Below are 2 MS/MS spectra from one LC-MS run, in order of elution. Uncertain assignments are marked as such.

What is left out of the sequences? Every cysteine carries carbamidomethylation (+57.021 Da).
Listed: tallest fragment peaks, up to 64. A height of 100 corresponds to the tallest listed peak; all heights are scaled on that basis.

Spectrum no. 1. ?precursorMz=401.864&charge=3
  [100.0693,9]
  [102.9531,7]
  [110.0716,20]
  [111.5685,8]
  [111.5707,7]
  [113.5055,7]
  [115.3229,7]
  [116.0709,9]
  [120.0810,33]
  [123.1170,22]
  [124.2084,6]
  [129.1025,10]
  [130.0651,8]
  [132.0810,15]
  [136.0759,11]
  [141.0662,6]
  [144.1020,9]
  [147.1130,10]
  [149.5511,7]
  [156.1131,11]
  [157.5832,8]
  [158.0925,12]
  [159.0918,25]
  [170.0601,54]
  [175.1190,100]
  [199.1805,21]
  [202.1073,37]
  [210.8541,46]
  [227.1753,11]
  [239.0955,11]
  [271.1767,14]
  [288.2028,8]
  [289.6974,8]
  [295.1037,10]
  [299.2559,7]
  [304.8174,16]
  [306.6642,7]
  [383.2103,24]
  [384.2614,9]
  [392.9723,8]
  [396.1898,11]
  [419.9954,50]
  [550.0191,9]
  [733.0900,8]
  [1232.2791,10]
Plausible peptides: none found

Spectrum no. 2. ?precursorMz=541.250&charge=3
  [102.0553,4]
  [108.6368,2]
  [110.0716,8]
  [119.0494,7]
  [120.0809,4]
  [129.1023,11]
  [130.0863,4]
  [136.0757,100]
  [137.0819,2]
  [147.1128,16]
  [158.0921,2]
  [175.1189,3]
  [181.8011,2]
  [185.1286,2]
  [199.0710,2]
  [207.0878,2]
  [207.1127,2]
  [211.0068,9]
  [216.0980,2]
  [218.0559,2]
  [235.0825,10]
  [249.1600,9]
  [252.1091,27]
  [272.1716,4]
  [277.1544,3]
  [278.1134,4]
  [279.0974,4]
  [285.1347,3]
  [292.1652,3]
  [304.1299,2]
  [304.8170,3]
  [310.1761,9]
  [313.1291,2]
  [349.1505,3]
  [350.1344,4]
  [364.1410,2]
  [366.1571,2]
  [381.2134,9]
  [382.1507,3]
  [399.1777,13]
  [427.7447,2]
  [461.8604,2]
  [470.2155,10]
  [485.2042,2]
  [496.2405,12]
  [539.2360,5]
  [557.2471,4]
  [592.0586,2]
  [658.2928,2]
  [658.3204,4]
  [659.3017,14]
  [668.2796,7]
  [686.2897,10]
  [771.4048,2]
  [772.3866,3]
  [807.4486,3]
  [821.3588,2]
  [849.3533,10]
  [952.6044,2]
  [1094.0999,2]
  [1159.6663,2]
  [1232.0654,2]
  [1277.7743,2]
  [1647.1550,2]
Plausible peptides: not identified

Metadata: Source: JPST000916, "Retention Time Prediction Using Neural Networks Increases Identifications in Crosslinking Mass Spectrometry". Sample: Escherichia coli. Recorded for this sample: strain: K-12 BW25113; material: cell lysate (soluble high molecular weight proteome); treatment: crosslinked with disuccinimidyl suberate; extract: SEC fractions pooled, SCX and hSAX fractionation; fraction: SCX 18, hSAX 10. Proteins were digested with trypsin. The spectra were recorded on Q Exactive.